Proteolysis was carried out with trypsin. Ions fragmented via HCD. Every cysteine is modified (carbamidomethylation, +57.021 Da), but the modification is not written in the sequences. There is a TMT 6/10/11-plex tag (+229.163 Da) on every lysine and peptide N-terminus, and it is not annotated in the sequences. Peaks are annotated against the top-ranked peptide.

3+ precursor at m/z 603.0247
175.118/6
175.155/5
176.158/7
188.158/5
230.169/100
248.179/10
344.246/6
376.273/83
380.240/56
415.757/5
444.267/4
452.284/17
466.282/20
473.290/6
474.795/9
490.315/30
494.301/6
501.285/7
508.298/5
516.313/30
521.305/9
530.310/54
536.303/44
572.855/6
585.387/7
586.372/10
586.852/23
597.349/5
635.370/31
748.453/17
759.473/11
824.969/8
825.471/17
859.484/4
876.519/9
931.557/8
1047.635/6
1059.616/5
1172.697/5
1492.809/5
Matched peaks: 376.27 [y1], 536.30 [y2], 635.37 [y3], 748.45 [y4], 876.52 [y5], 759.47 [b3], 380.24 [b3++], 415.76 [b4++], 931.56 [b5], 466.28 [b5++], 1059.62 [b6], 530.31 [b6++], 1172.70 [b7], 586.85 [b7++], 859.48 [y5-NH3], 521.31 [b6-H2O++], 597.35 [prec-NH3+++], 230.17 [whole tag]
Sequence: KGDATQLVCK
Probability: 0.99
Elemental formula: C70[13C]12H142N17[15N]3O22S; Calculated monoisotopic mass: 1806.0642 Da; Intensity explained: 70%; Bond coverage: 7 of 9; Precursor neutral mass: 1806.052 Da; Residues whose order the peaks leave open: K1-D3